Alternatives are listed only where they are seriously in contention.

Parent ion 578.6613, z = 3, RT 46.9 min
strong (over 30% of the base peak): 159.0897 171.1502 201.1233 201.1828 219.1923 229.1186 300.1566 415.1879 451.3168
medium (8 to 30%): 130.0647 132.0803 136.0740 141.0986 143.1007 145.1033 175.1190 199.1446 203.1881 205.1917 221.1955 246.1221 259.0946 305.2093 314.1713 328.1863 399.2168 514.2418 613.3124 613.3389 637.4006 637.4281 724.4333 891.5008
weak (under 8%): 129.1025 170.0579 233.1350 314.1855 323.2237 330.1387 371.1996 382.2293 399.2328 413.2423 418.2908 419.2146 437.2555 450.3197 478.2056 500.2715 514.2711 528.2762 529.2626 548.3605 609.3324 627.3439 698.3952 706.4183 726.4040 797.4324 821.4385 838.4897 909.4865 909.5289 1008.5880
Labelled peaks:
mz,ion
159.09,immonium W
171.15,a2
199.14,b2
300.16,internal-DLA
314.17,b3
328.19,internal-VDL
413.24,internal-LADI
451.32,y1
613.31,b6
637.40,y2
706.42,y3-H2O
724.43,y3
726.40,b7
821.44,y4-NH3
891.50,y5-H2O
1008.59,y6
Peptide: VVDLADIVANSWK[iTRAQ8plex]
Conf.: very strong
Also possible: -
Modifications: an iTRAQ 8-plex tag on K13; Molecular formula: C72[13C]7H128N19[15N]O23; Theoretical neutral mass: 1732.9666 Da; Precursor error: -2.6 ppm; Backbone bonds with an ion: 7 of 12; Protein: Glyceraldehyde-3-phosphate dehydrogenase (F8UX79); Residues: 393-405; Measured neutral mass: 1732.962 Da

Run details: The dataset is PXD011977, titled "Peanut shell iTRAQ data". Organism of origin: Arachis hypogaea. Sample conditions: run type: fraction series; material: shell; extract: high-pH reversed-phase peptide fraction; itraq channels: mixed treatment conditions. Digestion was done with trypsin. MS used: TripleTOF 5600.